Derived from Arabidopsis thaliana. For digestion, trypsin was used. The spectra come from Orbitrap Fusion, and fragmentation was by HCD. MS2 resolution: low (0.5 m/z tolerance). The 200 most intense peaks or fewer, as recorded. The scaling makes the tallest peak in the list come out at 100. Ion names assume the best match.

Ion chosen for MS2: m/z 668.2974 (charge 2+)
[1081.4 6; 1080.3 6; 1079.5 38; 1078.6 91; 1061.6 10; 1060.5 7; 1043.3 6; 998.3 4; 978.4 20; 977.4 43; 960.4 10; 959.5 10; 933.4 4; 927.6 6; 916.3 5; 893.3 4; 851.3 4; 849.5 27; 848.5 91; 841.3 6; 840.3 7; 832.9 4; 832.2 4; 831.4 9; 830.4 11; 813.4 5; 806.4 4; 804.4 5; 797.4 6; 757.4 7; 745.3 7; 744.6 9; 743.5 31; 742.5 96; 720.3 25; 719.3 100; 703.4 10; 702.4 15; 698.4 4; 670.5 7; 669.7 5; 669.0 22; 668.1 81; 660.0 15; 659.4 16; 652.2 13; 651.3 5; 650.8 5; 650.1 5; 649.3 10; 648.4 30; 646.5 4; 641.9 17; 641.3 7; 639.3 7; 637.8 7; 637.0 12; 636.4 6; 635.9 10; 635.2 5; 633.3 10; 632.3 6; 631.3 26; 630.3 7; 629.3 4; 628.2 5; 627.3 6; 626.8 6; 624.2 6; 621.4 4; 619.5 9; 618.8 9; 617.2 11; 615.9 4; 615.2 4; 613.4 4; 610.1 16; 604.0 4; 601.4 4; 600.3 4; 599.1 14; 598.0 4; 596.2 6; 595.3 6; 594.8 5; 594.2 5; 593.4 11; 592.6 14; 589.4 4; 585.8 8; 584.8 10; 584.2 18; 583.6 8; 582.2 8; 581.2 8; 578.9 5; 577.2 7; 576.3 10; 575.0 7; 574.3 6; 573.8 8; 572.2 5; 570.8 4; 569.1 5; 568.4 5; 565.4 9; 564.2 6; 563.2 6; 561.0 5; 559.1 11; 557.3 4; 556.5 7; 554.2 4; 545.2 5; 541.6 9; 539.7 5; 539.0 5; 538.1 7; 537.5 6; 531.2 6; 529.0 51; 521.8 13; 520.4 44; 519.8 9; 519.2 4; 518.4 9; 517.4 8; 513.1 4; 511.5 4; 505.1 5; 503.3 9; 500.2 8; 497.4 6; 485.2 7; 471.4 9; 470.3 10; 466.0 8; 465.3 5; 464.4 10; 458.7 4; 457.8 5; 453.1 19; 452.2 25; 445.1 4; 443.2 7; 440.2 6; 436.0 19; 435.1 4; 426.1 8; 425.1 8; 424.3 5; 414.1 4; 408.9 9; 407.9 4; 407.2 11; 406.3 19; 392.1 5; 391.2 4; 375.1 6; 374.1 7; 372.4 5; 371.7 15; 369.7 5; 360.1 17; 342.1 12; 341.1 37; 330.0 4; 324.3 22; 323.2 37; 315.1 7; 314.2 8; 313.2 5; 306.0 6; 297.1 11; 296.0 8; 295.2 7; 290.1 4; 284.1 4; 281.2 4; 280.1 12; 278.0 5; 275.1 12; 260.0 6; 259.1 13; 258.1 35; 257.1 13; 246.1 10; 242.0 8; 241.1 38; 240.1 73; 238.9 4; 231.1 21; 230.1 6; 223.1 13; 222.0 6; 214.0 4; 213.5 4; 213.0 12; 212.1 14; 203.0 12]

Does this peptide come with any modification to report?
Negative.

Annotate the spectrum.
275.1 (y2); 406.3 (y3); 520.4 (y4); 648.4 (y5); 719.3 (y6); 848.5 (y7); 977.4 (y8); 1078.6 (y9); 258.1 (b2); 617.2 (b5); 503.3 (y4-NH3); 240.1 (b2-H2O); 341.1 (b3-H2O); 470.3 (b4-H2O); 230.1 (a2); 1061.6 (b9 or y9-NH3); 659.4 (prec-H2O^2+); 649.3 (y5 M+1); 720.3 (y6 M+1); 849.5 (y7 M+1); 978.4 (y8 M+1); 1079.5 (y9 M+1)

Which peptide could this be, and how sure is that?
EQTEEAQNMQK (0.99)

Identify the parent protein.
CID domain-containing protein (At5g10060, A0A5S9Y2V8), residues 278 to 288 (other genes whose proteins hold it: 8).

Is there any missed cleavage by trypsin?
Missed cleavages: none.

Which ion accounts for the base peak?
m/z 719.3 = y6; the last 6 residues (AQNMQK), charge 1+.

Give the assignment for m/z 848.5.
Peak m/z 848.5 -> y7: the last 7 residues (EAQNMQK), charge 1+.